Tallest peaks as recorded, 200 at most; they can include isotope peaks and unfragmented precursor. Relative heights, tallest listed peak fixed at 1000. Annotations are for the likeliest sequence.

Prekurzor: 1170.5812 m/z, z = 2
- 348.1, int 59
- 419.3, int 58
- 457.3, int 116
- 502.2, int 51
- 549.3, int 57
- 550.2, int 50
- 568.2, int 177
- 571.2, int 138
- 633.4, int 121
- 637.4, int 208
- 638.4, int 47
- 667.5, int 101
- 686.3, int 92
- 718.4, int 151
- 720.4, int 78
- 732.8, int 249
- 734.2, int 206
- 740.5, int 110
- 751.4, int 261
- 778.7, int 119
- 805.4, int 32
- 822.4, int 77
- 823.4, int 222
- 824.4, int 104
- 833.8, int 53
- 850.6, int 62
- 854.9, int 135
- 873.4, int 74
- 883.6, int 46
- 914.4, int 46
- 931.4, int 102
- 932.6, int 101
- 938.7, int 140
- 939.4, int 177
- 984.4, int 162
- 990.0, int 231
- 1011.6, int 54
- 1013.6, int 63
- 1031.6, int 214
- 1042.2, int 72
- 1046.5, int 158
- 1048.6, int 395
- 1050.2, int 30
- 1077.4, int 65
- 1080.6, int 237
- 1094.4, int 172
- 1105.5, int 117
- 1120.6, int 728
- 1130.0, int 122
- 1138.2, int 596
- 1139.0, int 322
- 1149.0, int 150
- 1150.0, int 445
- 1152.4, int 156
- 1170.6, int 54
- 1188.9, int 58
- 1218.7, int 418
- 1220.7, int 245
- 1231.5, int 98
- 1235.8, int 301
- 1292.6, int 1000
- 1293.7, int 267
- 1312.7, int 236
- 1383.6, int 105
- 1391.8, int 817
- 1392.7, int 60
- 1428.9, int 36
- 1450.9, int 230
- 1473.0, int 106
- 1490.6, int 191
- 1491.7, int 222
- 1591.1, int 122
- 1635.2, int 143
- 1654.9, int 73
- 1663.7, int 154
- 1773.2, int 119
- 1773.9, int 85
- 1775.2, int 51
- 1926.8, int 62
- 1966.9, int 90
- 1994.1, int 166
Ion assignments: {"348.1": "y(4)", "568.2": "y(6) +GY", "667.5": "y(7) +V", "823.4": "y(9) +GV", "1120.6": "y(12) +PGE(me)", "1235.8": "y(13) +D", "1292.6": "y(14) +G", "1391.8": "y(15) +V", "1490.6": "y(16) +V", "1773.9": "y(19) +ALV", "751.4": "b(7)", "850.6": "b(8) +V", "1048.6": "b(10) +VV", "1105.5": "b(11) +G", "1220.7": "b(12) +D", "805.4": "y(9)-H2O", "1218.7": "y(13)-NH3", "549.3": "b(5)-H2O", "734.2": "b(7)-NH3", "931.4": "b(9)-H2O", "1031.6": "b(10)-NH3", "822.4": "a(8)", "1077.4": "a(11)", "824.4": "y(9) isotope", "1293.7": "y(14) isotope", "1392.7": "y(15) isotope", "1491.7": "y(16) isotope"}
Assignment: NM(ox)SFAALVVVGDPGE(me)GVVGYGSGK
Confidence: high
Modified residues: oxidation on M2 and methylation on E15
Calculated mass: 2339.1467 Da
Share of listed intensity explained: 48%
Cleavages seen: 11 of 23
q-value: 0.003
Precursor neutral mass: 2339.148 Da

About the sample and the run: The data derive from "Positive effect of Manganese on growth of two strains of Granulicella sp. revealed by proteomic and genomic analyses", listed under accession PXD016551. In terms of species, the sample is from Granulicella sp. The sample: strain: WH15; genome: CP042596; material: cells (cytosolic protein extract); time: day 4 of growth; medium: PSYL5 medium. The digestion used trypsin. Setup: LTQ Orbitrap Velos, CID. Fragment m/z values are accurate only to about 0.5.